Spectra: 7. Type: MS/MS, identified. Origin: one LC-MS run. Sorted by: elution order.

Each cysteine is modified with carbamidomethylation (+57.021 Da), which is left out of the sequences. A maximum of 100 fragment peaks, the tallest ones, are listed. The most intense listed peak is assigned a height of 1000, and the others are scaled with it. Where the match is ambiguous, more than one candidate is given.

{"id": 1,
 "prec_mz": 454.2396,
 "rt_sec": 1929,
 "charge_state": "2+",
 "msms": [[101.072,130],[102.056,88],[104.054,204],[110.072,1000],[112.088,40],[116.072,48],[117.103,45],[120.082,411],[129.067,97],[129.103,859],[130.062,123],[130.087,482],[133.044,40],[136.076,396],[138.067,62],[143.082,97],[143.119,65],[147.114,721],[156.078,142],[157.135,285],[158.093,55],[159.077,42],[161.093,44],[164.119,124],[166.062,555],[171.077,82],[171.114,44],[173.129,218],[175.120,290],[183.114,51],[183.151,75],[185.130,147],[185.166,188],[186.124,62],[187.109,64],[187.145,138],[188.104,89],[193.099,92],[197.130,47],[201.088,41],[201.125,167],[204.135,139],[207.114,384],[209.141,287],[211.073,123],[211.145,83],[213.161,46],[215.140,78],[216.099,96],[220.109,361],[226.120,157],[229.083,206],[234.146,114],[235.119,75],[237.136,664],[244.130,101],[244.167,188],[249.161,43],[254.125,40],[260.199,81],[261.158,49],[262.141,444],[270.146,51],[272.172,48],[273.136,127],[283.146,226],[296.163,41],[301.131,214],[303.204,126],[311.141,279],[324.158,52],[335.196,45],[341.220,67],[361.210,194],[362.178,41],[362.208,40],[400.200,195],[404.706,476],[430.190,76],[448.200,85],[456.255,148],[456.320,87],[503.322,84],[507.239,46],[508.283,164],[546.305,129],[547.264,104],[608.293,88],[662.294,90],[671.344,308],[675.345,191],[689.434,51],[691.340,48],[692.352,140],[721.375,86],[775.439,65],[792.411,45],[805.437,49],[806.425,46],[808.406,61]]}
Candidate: VHYFVDK [0.99]
Matched intensity: 43%
Precursor neutral mass: 906.465 Da
Fragment ions:
110.072 imm. H
129.103 y1-H2O
147.114 y1
237.136 b2
130.087 y1-NH3
404.706 y6++
262.141 y2
120.082 imm. F
136.076 imm. Y
671.344 y5
209.141 a2
400.200 b3
361.210 y3
508.283 y4
547.264 b4
244.130 y2-H2O
448.200 internal HYF
808.406 y6

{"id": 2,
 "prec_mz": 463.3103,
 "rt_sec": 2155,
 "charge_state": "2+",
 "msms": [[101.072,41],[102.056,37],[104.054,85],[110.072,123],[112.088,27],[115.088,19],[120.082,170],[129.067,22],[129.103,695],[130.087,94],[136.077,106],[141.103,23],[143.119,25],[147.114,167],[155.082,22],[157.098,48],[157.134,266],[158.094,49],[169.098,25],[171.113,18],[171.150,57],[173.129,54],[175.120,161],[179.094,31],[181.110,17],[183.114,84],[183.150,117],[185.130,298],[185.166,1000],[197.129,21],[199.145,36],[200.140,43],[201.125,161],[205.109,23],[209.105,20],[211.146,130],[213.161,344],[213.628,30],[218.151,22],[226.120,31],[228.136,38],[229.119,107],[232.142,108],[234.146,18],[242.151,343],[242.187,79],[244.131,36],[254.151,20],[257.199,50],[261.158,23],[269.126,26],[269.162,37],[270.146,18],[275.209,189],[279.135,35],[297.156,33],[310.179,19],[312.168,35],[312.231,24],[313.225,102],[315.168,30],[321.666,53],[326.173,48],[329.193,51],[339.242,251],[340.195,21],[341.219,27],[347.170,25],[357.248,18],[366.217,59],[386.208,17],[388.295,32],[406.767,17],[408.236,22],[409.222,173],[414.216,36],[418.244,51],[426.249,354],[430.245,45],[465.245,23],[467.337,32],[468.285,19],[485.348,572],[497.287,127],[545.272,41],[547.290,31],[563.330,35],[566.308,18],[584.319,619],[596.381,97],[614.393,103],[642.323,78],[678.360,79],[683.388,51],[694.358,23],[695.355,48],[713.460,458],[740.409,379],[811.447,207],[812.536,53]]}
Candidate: LVVEPLKK [0.99]
Matched intensity: 41%
Precursor neutral mass: 924.606 Da
Fragment ions:
185.166 a2
129.103 y1-H2O
485.348 y4
713.460 y6
213.161 b2
339.242 internal PLK
275.209 y2
147.114 y1
614.393 y5
596.381 y5-H2O
130.087 y1-NH3
812.536 y7
257.199 y2-H2O
326.173 internal VEP
102.056 imm. E
388.295 y3
467.337 y4-H2O
312.231 b3
468.285 internal EPLK
406.767 y7++

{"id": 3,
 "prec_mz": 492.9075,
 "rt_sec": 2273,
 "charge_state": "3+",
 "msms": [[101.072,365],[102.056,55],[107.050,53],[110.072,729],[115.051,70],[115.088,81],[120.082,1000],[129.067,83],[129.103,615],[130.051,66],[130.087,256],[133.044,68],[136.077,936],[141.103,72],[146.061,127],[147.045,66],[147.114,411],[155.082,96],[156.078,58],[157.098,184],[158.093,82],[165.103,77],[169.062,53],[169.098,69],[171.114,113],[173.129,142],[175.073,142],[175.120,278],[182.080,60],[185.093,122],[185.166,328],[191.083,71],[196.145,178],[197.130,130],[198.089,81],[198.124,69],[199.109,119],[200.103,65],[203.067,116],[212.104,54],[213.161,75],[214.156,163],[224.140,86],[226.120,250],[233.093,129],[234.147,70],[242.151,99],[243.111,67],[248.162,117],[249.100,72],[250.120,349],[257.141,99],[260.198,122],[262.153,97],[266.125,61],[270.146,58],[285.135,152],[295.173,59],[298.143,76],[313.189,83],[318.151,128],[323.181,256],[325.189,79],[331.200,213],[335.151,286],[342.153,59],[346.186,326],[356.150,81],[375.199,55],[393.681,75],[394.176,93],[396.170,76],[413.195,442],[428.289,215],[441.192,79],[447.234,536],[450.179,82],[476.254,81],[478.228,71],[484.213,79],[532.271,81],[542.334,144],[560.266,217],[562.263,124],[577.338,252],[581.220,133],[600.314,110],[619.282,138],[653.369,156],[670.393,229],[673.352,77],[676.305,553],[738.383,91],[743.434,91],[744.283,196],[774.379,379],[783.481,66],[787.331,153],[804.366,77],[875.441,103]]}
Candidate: FQHFIQGGDTGNR [0.99]
Matched intensity: 33%
Precursor neutral mass: 1475.701 Da
Fragment ions:
120.082 imm. F
110.072 imm. H
676.305 y7
447.234 y4
413.195 b3
101.072 imm. Q
346.186 y3
175.120 y1
560.266 b4
787.331 y8-NH3
619.282 y6
562.263 y5
394.176 y8-NH3++
158.093 y1-NH3
532.271 a4
673.352 b5
804.366 y8
396.170 b3-NH3
393.681 y8-H2O++
243.111 internal QGG

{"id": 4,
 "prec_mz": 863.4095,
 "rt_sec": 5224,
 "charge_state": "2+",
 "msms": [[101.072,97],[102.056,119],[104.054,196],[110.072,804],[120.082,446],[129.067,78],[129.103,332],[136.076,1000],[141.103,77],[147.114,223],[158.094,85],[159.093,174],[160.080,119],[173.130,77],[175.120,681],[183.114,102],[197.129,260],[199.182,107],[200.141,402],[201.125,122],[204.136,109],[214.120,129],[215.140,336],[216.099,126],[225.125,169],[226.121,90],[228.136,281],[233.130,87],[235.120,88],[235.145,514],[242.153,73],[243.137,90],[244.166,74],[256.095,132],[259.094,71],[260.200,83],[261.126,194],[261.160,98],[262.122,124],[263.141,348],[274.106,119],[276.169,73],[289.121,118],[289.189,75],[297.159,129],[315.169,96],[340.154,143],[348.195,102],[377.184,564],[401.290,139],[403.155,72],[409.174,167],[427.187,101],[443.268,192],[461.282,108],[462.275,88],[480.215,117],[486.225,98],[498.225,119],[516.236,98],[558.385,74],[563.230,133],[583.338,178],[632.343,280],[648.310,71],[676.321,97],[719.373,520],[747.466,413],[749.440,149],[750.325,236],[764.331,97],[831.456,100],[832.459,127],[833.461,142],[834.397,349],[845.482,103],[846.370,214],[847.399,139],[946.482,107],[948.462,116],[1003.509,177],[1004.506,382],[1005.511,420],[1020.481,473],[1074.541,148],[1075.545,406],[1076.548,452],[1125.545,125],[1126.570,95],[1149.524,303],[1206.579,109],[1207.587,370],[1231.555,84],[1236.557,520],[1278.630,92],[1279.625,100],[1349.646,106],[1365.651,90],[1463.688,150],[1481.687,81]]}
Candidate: YVNLSEWDSPSTATR [0.99]
Matched intensity: 33%
Precursor neutral mass: 1724.804 Da
Fragment ions:
136.076 imm. Y
175.120 y1
377.184 b3
719.373 y7
1236.557 y11
235.145 a2
1020.481 y9
834.397 y8
263.141 b2
1149.524 y10
632.343 y6
159.093 imm. W
1463.688 y13
297.159 internal NLS-H2O
102.056 imm. E
1349.646 y12
315.169 internal NLS
158.094 y1-NH3
276.169 y2

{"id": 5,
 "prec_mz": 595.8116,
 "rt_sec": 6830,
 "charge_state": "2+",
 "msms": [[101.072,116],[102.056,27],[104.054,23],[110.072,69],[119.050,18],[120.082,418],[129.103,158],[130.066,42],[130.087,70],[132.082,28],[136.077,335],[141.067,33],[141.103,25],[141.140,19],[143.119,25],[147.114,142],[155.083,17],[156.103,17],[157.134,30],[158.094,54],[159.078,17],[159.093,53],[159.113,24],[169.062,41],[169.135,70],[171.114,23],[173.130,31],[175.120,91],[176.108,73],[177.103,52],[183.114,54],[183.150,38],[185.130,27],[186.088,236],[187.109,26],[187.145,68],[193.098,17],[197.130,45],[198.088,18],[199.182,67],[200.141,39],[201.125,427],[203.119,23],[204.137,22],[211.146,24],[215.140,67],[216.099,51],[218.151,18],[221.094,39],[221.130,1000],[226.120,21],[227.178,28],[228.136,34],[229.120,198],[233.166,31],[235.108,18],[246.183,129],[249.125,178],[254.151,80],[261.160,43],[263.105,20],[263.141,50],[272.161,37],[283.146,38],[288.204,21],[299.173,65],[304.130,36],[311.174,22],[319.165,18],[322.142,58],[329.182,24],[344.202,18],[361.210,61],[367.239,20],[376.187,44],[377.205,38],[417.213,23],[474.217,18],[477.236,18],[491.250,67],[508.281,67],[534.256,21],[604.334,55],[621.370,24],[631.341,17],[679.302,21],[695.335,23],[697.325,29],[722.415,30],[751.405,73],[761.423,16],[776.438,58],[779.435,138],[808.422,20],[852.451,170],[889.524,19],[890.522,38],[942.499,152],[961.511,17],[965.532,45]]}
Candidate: TFYGTLFDVK [0.99]
Matched intensity: 54%
Precursor neutral mass: 1189.609 Da
Fragment ions:
221.130 a2
120.082 imm. F
136.077 imm. Y
249.125 b2
129.103 y1-H2O
942.499 y8
147.114 y1
779.435 y7
246.183 y2
254.151 internal GTL-H2O
130.087 y1-NH3
187.145 internal TL-CO
491.250 y4-NH3
215.140 internal TL
508.281 y4
361.210 y3
322.142 internal YGT
604.334 y5-NH3
197.130 internal TL-H2O
376.187 internal LFD
261.160 internal LF
221.094 internal YG
272.161 internal GTL
304.130 internal YGT-H2O
141.067 internal GT-H2O
233.166 internal LF-CO
722.415 y6
621.370 y5
263.105 internal FD
235.108 internal FD-CO
477.236 internal TLFD
193.098 internal YG-CO
159.078 internal GT
761.423 y7-H2O

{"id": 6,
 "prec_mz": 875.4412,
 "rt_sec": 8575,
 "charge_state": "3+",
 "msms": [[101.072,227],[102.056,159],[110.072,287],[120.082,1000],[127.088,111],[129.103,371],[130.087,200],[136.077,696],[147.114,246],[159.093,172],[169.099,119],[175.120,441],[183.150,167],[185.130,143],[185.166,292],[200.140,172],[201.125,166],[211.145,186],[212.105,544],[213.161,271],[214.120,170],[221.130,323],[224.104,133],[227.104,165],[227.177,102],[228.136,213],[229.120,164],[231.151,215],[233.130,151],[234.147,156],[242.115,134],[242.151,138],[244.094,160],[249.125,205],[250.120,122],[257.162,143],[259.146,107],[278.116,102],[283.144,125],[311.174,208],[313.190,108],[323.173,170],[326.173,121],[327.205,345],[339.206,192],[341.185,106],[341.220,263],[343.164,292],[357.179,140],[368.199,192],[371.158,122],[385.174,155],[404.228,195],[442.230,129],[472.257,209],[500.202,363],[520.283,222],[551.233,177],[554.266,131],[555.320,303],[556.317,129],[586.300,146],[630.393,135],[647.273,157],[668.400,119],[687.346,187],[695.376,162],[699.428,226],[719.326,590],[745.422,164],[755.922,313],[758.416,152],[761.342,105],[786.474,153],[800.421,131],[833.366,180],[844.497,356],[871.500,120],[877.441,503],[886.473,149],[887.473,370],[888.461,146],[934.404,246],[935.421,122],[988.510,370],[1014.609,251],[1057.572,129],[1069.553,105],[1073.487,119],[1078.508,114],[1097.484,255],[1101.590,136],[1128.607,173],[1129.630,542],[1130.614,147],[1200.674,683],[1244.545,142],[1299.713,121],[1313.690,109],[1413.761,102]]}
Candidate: IVNIDIPGSVLTGTFYTNPASDDSK [0.90]
Matched intensity: 30%
Precursor neutral mass: 2623.302 Da
Fragment ions:
120.082 imm. F
136.077 imm. Y
719.326 y7
129.103 y1-H2O
327.205 b3
555.320 b5
185.166 a2
343.164 internal NID
213.161 b2
1097.484 y10
147.114 y1
130.087 y1-NH3
833.366 y8
551.233 y5
234.147 y2
1244.545 y11
242.115 internal PGS
224.104 internal PGS-H2O
442.230 internal VNID
283.144 internal NPA
371.158 internal PASD
326.173 internal DIP
668.400 b6
341.185 internal PGSV

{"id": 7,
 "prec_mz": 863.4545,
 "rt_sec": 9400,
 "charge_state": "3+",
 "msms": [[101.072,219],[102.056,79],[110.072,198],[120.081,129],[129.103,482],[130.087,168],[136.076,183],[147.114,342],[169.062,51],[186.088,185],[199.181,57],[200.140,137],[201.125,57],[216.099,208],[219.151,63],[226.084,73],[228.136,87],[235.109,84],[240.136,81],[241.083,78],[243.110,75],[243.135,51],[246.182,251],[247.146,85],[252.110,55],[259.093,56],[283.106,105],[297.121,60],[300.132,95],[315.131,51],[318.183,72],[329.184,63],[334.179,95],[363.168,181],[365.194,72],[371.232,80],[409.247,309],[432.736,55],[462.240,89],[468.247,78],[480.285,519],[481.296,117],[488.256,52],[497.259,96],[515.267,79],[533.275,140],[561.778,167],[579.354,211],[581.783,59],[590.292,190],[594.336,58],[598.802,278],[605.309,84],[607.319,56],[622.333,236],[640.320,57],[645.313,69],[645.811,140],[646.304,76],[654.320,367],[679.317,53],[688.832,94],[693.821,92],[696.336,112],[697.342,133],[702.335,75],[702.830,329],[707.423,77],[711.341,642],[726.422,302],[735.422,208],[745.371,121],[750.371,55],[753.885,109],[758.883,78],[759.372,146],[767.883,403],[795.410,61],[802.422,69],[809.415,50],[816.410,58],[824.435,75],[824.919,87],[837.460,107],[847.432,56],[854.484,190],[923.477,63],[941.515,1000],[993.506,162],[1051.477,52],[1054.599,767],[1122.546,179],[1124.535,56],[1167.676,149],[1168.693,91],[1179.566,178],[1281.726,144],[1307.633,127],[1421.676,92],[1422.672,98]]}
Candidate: KELNHLEEEGQNLLSQFVAYVK [0.99]
Matched intensity: 84%
Precursor neutral mass: 2587.342 Da
Fragment ions:
941.515 y8
1054.599 y9
711.341 b12++
480.285 y4
129.103 y1-H2O
767.883 b13++
654.320 b11++
147.114 y1
702.830 b12-NH3++
409.247 y3
726.422 y6
246.182 y2
622.333 b5
101.072 imm. Q
579.354 y5
216.099 internal SQ
735.422 b6
110.072 imm. H
854.484 y7
590.292 b10++
186.088 internal GQ
136.076 imm. Y
363.168 internal SQF
1122.546 b9
1179.566 b10
130.087 y1-NH3
561.778 b9++
993.506 b8
1167.676 y10
759.372 b13-NH3++
1281.726 y11
645.811 b11-NH3++
200.140 internal LN-CO
120.081 imm. F
1307.633 b11
837.460 y7-NH3
1422.672 b12 isotope
497.259 b8++
334.179 internal VAY
300.132 internal GQN
1421.676 b12
462.240 internal SQFV
228.136 internal LN
247.146 internal FV
605.309 b5-NH3
235.109 internal AY
240.136 b2-H2O
371.232 b3
102.056 imm. E
468.247 b4-NH3
758.883 b13-H2O++
241.083 internal EE-H2O
707.423 a6
824.435 b14++
243.110 internal QN
702.335 b12-H2O++
318.183 internal FVA
365.194 internal LNH
645.313 b11-H2O++
329.184 internal LSQ
219.151 internal FV-CO
297.121 internal EGQ-H2O
581.783 b10-NH3++
594.336 a5
201.125 internal LS
259.093 internal EE
847.432 b7-NH3
252.110 internal NH
432.736 b7++
488.256 b8-H2O++
315.131 internal EGQ
243.135 internal EL

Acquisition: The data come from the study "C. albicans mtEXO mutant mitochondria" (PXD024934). Sample from Candida albicans. The sample: material: isolated mitochondria; extract: FASP trypsin digest. Protein cleavage by trypsin. How were the spectra acquired? On LTQ Orbitrap Elite, using HCD.